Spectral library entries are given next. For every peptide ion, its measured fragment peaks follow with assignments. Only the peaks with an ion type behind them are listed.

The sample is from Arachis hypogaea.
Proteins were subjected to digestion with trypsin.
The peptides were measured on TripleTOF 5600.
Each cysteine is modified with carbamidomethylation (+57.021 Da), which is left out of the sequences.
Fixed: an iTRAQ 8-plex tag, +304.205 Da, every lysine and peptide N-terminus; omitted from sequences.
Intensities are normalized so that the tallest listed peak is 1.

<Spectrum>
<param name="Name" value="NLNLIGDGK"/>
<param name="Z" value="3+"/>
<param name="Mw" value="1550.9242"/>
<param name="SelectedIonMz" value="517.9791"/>
<mz_values>419.250 451.311 504.348 508.341 532.340 618.391 646.388 680.401 759.467</mz_values>
<intensity_values>0.85 0.90 0.12 0.21 0.54 0.14 1.00 0.18 0.66</intensity_values>
<label>"b1" "y1" "a2" "y2" "b2" "a3" "b3" "y4" "b4"</label>
</Spectrum>
Conf.: firm, 99%

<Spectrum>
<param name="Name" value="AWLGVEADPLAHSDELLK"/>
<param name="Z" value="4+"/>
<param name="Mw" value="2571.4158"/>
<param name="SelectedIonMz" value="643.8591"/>
<mz_values>110.069 159.088 376.243 451.314 534.336 562.319 564.322 564.398 675.423 732.426 762.418 831.499 921.565 1146.615 1426.816</mz_values>
<intensity_values>0.27 0.16 0.40 1.00 0.14 0.21 0.09 0.35 0.10 0.32 0.08 0.11 0.10 0.09 0.19</intensity_values>
<label>"H immonium" "W immonium" "b1" "y1" "a2" "b2" "y7-H2O++" "y2" "b3" "b4" "y11-H2O++" "b5" "y5" "b8" "y10"</label>
</Spectrum>
Conf.: firm, 99%

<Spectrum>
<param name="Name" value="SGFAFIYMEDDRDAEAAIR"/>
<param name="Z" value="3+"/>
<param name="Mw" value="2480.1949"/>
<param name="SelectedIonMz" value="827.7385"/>
<mz_values>136.074 158.091 175.118 430.270 508.768 596.326 630.357 667.381 727.372 745.375 814.434 927.540 999.502 1016.495 1089.010 1374.621 2090.003</mz_values>
<intensity_values>0.58 0.21 1.00 0.41 0.30 0.35 0.70 0.54 0.26 0.22 0.53 0.35 0.15 0.47 0.76 0.18 0.40</intensity_values>
<label>"Y immonium" "y1-NH3" "y1" "y4" "y9++" "b3" "y6" "b4" "y7-H2O" "y7" "b5" "b6" "y9-NH3" "y9" "b17-NH3++" "y12-NH3" "y18"</label>
</Spectrum>
Conf.: firm, 99%

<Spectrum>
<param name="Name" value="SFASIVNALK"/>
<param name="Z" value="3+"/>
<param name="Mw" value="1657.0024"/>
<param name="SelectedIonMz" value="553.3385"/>
<mz_values>214.119 392.250 451.316 521.305 539.315 564.407 582.361 610.351 635.445 679.375 697.391 749.479 792.443 810.468</mz_values>
<intensity_values>0.22 0.29 0.88 0.15 0.39 0.21 0.09 0.50 0.14 1.00 0.51 0.19 0.27 0.54</intensity_values>
<label>"VN internal" "b1" "y1" "b2-H2O" "b2" "y2" "a3" "b3" "y3" "b4-H2O" "b4" "y4" "b5-H2O" "b5"</label>
</Spectrum>
Conf.: firm, 99%